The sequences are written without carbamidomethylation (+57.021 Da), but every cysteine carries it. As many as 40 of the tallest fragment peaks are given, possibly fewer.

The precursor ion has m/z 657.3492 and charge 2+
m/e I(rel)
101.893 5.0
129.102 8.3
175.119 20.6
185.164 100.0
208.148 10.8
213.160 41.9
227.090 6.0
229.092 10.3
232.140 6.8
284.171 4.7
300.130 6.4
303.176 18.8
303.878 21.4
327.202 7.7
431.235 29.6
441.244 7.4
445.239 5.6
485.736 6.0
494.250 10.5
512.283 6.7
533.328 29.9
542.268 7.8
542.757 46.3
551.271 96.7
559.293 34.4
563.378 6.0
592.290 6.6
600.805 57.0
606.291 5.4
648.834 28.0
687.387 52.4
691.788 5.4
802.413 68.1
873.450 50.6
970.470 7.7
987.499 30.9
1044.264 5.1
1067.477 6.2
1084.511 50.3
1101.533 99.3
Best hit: LVNNADKQQAGR [0.99]
Modifications: none | Elemental formula: C53H92N20O19 | Calculated mass: 1312.6848 Da | Precursor error: -0.7 ppm | Intensity explained: 88% | Species: Homo sapiens | Residues whose order the peaks leave open: none
Peaks accounted for: 175.119 -> y1, 185.164 -> a2, 213.160 -> b2, 229.092 -> int. NN, 232.140 -> y2, 300.130 -> int. NNA, 303.176 -> y3, 327.202 -> b3, 431.235 -> y4, 441.244 -> b4, 485.736 -> y9-17^2, 494.250 -> y9^2, 512.283 -> b5, 542.268 -> y5-17, 542.757 -> y10-17^2, 551.271 -> y10^2, 559.293 -> y5, 592.290 -> y11-17^2, 600.805 -> y11^2, 648.834 -> precursor-17^2, 687.387 -> y6, 802.413 -> y7, 873.450 -> y8, 970.470 -> y9-17, 987.499 -> y9, 1084.511 -> y10-17, 1101.533 -> y10

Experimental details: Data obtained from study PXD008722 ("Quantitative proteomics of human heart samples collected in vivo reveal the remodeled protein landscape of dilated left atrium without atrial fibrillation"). This sample is of Homo sapiens origin. Recorded for this sample: material: right atrium biopsy; clinical group: mitral valve regurgitation; fraction: 12. Enzyme: trypsin. MS/MS on Q Exactive, fragmentation by HCD.